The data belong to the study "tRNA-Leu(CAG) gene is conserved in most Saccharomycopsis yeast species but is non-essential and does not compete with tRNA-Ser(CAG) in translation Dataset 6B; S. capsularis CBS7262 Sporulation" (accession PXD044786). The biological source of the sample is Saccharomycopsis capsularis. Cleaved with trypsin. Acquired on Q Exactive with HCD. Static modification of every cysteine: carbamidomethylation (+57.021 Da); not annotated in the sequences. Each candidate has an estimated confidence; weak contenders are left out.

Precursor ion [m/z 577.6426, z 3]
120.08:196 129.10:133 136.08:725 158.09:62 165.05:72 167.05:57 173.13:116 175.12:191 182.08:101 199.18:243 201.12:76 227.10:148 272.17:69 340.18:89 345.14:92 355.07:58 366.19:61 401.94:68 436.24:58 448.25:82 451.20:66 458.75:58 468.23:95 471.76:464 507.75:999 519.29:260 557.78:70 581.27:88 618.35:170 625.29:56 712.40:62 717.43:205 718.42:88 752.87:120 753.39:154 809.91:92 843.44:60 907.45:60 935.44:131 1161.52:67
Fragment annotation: 175.12 [y1 +R] | 448.25 [y4 +VSS] | 519.29 [y5 +A] | 618.35 [y6 +V] | 717.43 [y7 +V] | 625.29 [y12²⁺] | 752.87 [y15²⁺ +AAI] | 158.09 [y1-NH3] | 199.18 [a2]
Suggested sequence: IIAAIPNPADVVAVSSR + a calcium ion in place of two protons (+37.947 Da) (site open) (40%); none of these (60%)